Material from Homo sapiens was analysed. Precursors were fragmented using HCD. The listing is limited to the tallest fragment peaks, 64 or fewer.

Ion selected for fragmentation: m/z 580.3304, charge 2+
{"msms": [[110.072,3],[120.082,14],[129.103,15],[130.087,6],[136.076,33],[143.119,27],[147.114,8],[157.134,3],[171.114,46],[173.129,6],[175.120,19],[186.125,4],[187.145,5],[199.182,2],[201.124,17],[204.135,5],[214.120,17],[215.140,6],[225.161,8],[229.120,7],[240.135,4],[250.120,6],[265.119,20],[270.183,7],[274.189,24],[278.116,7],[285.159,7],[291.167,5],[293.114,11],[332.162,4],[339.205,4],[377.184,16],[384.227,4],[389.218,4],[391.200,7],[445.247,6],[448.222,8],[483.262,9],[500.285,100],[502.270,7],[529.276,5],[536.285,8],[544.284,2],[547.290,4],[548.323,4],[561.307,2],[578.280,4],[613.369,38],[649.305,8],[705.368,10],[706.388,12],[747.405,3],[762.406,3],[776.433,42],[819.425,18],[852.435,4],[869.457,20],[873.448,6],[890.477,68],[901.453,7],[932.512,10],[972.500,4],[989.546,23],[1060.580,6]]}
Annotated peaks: 175.12 -> y1 +R, 274.19 -> y2 +V, 500.29 -> y4 +PE, 613.37 -> y5 +I, 776.43 -> y6 +Y, 890.48 -> y7 +N, 989.55 -> y8 +V, 1060.58 -> y9 +A, 171.11 -> b2 +VA, 270.18 -> b3 +V, 384.23 -> b4 +N, 547.29 -> b5 +Y, 483.26 -> y4-NH3, 873.45 -> y7-NH3, 529.28 -> b5-H2O, 143.12 -> a2, 186.13 -> internal-VN-CO, 201.12 -> internal-EV-CO, 214.12 -> internal-VN, 229.12 -> internal-EV, 250.12 -> internal-NY-CO, 278.12 -> internal-NY, 285.16 -> internal-AVN, 377.18 -> internal-VNY, 391.20 -> internal-NYI, 448.22 -> internal-AVNY, 136.08 -> imm Y
Top hit: VAVNYIPEVR
P(correct): 0.99
PTMs: none
Intensity explained: 68%
Cleavages seen: 8 of 9
Source protein: Dynactin subunit 4 (DCTN4, Q9UJW0)
Position in protein: 301-310
Protein's organism: Homo sapiens
Observed mass: 1158.646 Da
Order not shown by the fragments: P7-E8